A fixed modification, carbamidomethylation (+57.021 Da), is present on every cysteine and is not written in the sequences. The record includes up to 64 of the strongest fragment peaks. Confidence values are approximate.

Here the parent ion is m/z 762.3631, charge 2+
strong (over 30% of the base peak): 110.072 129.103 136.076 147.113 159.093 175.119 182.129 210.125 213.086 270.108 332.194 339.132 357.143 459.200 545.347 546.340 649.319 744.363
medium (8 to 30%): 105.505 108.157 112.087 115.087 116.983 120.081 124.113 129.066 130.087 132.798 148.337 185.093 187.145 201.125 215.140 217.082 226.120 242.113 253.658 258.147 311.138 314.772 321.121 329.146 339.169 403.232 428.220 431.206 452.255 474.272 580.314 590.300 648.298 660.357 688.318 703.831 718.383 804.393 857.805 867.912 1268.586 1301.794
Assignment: PDGSVYTGSWAAGQK
Posterior probability: 99%
Runners-up: none
Elemental formula: C67H98N18O23
Explained intensity: 39%
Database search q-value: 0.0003
From protein: Flagellar radial spoke protein 1 (RSP1, Q27YU0)
Position in protein: 641-655
Protein's organism: Chlamydomonas reinhardtii
Order not shown by the fragments: P1-D2, V5-T7, G8-S9, G13-Q14
Ions assigned: 147.11 is y1, 332.19 is y3, 403.23 is y4, 474.27 is y5, 660.36 is y6, 804.39 is y8, 213.09 is b2, 270.11 is b3, 357.14 is b4, 129.10 is y1-H2O, 130.09 is y1-NH3, 258.15 is y2-NH3, 339.13 is b4-H2O, 185.09 is a2, 242.11 is a3, 329.15 is a4, 136.08 is imm Y, 159.09 is imm W

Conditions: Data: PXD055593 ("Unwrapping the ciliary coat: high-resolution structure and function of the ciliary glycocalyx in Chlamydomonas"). Sample from Chlamydomonas reinhardtii. Experimental condition: strain: M32; genotype: wild type; material: isolated cilia. Protein cleavage by trypsin. Mass spectrometer Q Exactive HF, fragmentation HCD.